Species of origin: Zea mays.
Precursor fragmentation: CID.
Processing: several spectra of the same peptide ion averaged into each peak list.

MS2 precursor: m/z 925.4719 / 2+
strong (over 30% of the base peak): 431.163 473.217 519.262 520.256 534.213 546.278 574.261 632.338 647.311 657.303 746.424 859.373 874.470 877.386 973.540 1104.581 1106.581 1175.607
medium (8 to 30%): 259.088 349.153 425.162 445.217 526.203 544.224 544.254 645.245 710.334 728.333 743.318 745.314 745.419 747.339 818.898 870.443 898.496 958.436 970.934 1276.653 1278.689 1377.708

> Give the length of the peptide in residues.
The peptide is 16 residues long.

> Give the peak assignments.
y4 = 519.26 | y5 = 632.34 | y6 = 745.42 | y7 = 874.47 | y8 = 973.54 | y9 = 1104.58 | y10 = 1175.61 | y11 = 1276.65 | y12 = 1377.71 | b4 = 473.22 | b5 = 574.26 | b8 = 877.39 | b6-H2O = 657.30 | b7-H2O = 728.33 | b8-H2O = 859.37 | b9-H2O = 958.44 | a4 = 445.22 | a5 = 546.28 | int. EE = 259.09 | y4 isotope = 520.26

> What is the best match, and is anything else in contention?
LTEETTAMVELIWGTR
Posterior probability: 99%